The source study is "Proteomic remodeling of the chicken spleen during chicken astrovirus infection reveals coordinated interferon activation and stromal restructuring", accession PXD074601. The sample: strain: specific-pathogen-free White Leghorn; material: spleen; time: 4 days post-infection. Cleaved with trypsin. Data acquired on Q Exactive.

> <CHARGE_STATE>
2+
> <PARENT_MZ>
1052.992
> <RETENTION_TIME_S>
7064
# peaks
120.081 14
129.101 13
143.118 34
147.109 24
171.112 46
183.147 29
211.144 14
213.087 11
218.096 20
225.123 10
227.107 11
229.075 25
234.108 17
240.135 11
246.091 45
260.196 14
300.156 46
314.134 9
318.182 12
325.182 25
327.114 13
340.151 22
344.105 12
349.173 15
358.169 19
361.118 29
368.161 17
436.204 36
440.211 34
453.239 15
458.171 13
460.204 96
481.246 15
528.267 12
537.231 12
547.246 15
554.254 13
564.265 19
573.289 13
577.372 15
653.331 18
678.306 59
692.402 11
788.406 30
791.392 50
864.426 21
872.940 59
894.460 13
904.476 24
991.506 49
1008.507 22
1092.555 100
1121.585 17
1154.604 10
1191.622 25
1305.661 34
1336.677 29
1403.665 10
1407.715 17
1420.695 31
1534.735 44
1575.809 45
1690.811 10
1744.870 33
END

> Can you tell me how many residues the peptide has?
Number of residues: 19.

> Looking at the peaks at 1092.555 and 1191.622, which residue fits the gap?
Taking the difference yields 99.067, in agreement with valine (V), residue mass 99.068.

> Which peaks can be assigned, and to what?
y3 at 349.173; y4 at 436.204; y5 at 564.265; y6 at 678.306; y7 at 791.392; y8 at 904.476; y9 at 991.506; y10 at 1092.555; y11 at 1191.622; y12 at 1305.661; y12^2 at 653.331; y13 at 1420.695; y14 at 1534.735; y16 at 1744.870; y16^2 at 872.940; b2 at 246.091; b3 at 361.118; b4 at 458.171; y1-H2O at 129.101; y13-NH3 at 1403.665; y16-NH3^2 at 864.426; a2 at 218.096; int(PL) at 211.144; int(DP) at 213.087; int(DPLN) at 440.211; int(PLNDN) at 554.254

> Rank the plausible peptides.
#1 NMDPLNDNVTSLLNQSSDK (high, 99%)
Probable second peptide in the scan: AVELDPAASQLNSNDAFVLK [z=2] - b2 at 171.112; y2 at 260.196; b3 at 300.156; b5 at 528.267; y5 at 577.372; y6 at 692.402